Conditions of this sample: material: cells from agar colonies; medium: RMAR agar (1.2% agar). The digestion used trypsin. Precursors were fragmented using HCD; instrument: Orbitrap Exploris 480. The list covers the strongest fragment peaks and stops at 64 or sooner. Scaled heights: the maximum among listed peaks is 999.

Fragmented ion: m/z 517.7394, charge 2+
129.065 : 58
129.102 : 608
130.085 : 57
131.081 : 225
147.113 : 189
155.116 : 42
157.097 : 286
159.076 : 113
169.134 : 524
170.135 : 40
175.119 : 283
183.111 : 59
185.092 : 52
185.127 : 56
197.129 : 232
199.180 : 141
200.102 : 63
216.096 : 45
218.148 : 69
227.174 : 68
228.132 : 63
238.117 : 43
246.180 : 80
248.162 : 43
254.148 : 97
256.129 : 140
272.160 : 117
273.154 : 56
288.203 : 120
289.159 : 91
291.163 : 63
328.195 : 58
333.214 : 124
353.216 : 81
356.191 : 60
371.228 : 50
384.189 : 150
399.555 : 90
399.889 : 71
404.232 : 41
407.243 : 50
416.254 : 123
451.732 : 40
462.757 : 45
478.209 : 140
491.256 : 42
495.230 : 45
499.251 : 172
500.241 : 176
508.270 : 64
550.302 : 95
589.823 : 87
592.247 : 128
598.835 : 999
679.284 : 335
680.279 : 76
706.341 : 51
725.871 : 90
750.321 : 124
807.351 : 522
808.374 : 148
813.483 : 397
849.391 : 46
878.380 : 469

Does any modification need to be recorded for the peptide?
None.

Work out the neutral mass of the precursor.
Applying (m/z − 1.00728) × 2 yields 1033.464 Da.

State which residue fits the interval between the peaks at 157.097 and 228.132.
Gap: 71.035 | Match: alanine (A) | Residue mass: 71.037

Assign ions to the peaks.
mz,ion
129.102,a2
157.097,b2
175.119,y1
200.102,int. AGA
216.096,int. GAS
228.132,b3
356.191,b5
478.209,y4
592.247,y5
679.284,y6
750.321,y7
807.351,y8
878.380,y9

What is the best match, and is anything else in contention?
1) GVAGASNGMDR, 99%

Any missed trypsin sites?
It has none.

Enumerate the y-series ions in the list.
y1, y4, y5, y6, y7, y8 and y9.

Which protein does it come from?
Uridylate kinase (pyrH, F0RC26, Cellulophaga lytica), residues 57 to 67.

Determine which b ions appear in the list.
b2, b3 and b5.